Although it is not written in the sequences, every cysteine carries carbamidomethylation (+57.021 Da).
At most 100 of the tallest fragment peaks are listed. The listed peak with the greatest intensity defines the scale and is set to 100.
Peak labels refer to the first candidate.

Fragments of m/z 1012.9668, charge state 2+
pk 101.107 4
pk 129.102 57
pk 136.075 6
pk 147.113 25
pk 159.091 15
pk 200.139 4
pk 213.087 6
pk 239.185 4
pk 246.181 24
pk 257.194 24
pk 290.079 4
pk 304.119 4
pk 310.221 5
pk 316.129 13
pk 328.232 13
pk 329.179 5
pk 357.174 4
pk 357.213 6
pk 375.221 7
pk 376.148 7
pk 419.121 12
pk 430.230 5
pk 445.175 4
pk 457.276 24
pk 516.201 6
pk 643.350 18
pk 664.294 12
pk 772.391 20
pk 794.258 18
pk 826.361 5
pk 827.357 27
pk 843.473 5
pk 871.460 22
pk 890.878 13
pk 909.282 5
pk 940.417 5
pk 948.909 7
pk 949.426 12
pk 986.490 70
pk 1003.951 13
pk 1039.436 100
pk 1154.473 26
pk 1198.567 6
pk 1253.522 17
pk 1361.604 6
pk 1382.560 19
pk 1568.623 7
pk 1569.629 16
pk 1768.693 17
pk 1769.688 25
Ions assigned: 101.107 a1; 129.102 y1-H2O; 136.075 Imm-Y; 147.113 y1; 159.091 Imm-W; 200.139 internal-KA; 213.087 internal-DP; 239.185 b2-H2O; 246.181 y2; 257.194 b2; 290.079 internal-CE; 310.221 b3-H2O; 316.129 internal-EW; 328.232 b3; 329.179 internal-KAE; 357.213 y3-H2O; 375.221 y3; 376.148 internal-PDY; 419.121 internal-CEE; 457.276 b4; 643.350 b5; 664.294 y5; 772.391 b6; 794.258 internal-PDYCEE; 827.357 y6; 843.473 a7; 871.460 b7; 940.417 y15-NH3²⁺; 948.909 y15²⁺; 986.490 b8; 1003.951 prec-H2O²⁺; 1039.436 y8; 1154.473 y9; 1198.567 b10; 1253.522 y10; 1361.604 b11; 1382.560 y11; 1568.623 y12; 1768.693 y14; 1769.688 y14 13C
Possible peptides:
* KKAEWEVDPDYCEEVK (prob. 0.99)
Modified residues: only the fixed ones; Calculated mass: 2023.9197 Da; Precursor mass error: -0.3 ppm; Protein: Extracellular serine/threonine protein kinase FAM20C (FAM20C, Q8IXL6); Observed mass: 2023.919 Da; Order not shown by the fragments: P9-D10, C12-E13

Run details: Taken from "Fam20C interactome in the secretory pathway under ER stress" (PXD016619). Origin (species): Homo sapiens. Recorded for this sample: strain: HepG2; material: cells; genotype: FLAG-tagged Fam20C overexpression; extract: anti-FLAG immunoprecipitation, in-gel digest. The sample was digested using trypsin. Instrument: Q Exactive, HCD.